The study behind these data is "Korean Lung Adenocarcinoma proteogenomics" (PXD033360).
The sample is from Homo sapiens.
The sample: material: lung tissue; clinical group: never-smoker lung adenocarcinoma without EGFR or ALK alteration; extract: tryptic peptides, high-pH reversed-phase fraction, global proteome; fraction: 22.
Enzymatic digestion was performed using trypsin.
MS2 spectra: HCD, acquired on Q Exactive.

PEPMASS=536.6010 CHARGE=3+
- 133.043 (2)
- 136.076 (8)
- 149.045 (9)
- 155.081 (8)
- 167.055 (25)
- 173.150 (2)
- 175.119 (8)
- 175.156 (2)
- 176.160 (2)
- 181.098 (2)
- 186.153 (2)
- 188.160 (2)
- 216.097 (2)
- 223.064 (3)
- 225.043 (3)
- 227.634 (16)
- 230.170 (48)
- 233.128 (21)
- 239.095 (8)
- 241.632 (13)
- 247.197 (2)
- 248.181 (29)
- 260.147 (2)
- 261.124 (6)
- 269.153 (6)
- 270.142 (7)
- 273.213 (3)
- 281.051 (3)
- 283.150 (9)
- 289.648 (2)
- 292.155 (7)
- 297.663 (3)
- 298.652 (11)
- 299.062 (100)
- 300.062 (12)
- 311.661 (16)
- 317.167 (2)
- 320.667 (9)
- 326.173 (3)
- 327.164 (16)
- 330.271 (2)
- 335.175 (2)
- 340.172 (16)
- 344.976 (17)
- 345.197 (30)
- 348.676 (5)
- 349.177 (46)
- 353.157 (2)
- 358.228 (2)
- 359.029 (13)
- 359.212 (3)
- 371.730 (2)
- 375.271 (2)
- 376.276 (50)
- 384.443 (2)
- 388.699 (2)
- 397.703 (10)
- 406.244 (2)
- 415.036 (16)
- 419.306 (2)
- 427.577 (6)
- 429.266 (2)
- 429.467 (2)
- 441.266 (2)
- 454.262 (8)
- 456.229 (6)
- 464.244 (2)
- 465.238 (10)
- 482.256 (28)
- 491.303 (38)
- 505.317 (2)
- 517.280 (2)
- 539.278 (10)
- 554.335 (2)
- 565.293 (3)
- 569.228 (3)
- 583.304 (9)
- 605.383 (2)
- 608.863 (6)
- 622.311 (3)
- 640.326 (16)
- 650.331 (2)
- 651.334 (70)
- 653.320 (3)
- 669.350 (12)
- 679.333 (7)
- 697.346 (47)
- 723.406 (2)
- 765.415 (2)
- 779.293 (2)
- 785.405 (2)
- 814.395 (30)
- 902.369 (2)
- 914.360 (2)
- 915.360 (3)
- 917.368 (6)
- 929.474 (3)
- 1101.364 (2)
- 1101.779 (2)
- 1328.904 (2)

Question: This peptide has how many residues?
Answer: Number of residues: 10.

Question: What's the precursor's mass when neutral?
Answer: Evaluating 3 × (m/z − 1.00728) gives 1606.781 Da.

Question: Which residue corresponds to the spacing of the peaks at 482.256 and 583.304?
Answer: Subtraction gives 101.048, which matches the residue mass of threonine (T) (101.048).

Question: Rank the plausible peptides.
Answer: (+229.16)-DHTGGPYC(+57.02)DK(+229.16)
Posterior probability: 99%

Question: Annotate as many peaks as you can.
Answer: imm C(cam) 133.043, imm Y 136.076, int(GP) 155.081, int(TGG) 216.097, tag ion 230.170, int(PY-CO) 233.128, b(2)++ 241.632, int(PY) 261.124, b(3)-H2O++ 283.150, b(3)++ 292.155, b(4)-H2O++ 311.661, y(3)-H2O++ 317.167, b(4)++ 320.667, y(3)++ 326.173, b(5)-H2O++ 340.172, b(1) 345.197, b(5)++ 349.177, int(HTGG) 353.157, y(1) 376.276, b(6)-H2O++ 388.699, b(6)++ 397.703, a(2) 454.262, y(5)++ 456.229, b(2)-H2O 464.244, b(2) 482.256, y(2) 491.303, b(3)-H2O 565.293, b(3) 583.304, b(4)-H2O 622.311, b(4) 640.326, y(3) 651.334, a(5) 669.350, b(5)-H2O 679.333, b(5) 697.346, y(4) 814.395

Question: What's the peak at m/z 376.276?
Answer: The ion y(1) accounts for m/z 376.276: the last residue (K), charge 1+.